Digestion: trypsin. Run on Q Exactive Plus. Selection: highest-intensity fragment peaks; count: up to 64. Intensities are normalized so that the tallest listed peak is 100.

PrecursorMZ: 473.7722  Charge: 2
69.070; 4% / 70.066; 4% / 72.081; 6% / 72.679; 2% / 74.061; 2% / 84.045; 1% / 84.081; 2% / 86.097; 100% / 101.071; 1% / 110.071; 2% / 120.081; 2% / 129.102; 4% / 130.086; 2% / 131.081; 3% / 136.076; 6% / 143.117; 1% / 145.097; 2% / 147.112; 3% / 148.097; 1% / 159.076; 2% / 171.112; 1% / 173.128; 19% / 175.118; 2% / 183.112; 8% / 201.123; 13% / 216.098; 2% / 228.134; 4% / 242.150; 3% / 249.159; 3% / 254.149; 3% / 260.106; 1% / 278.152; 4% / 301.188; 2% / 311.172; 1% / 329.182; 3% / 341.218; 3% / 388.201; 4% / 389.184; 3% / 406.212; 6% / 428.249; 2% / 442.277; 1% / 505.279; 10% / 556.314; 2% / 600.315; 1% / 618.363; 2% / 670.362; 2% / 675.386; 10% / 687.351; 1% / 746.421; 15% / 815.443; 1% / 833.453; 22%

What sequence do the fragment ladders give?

A precursor at m/z 473.7722 with charge 2+ means a neutral mass of 945.530 Da.

Take water plus a proton (19.018) as the start and read the y series from the C-terminus:
y1 147.112: +128.094 = K
y2 278.152: +131.040 = M
y3 406.212: +128.060 = Q
y4 505.279: +99.067 = V
y5 618.363: +113.084 = L/I
y6 675.386: +57.023 = G
y7 746.421: +71.035 = A
y8 833.453: +87.032 = S
Whole peptide (MH+) minus the last y ion: 113.08 = L/I

Beginning at a proton (1.007), read the b ions from the N-terminus:
b2 201.123: +200.116 = a gap (could be L/I + S, or T + V, in either order)
b 329.182: +128.059 = a gap (could be Q, or A + G, in either order)

Sequence matched: ISAGIVQMK (theoretical mass 945.532 Da). Telling L from I takes more than these masses.

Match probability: 99%
What each peak is: 147.112: y1, 278.152: y2, 406.212: y3, 505.279: y4, 618.363: y5, 675.386: y6, 746.421: y7, 833.453: y8, 201.123: b2, 329.182: b4, 129.102: y1-H2O, 130.086: y1-NH3, 388.201: y3-H2O, 389.184: y3-NH3, 815.443: y8-H2O, 183.112: b2-H2O, 254.149: b3-H2O, 311.172: b4-H2O, 173.128: a2, 301.188: a4, 131.081: internal SA-CO, 143.117: internal GI-CO, 159.076: internal SA, 171.112: internal GI, 216.098: internal SAG, 228.134: internal VQ, 242.150: internal AGI, 260.106: internal QM, 341.218: internal IVQ, 72.081: Imm-V, 84.045: Imm-Q-NH3, 84.081: Imm-K-NH3, 86.097: Imm-L/I, 101.071: Imm-Q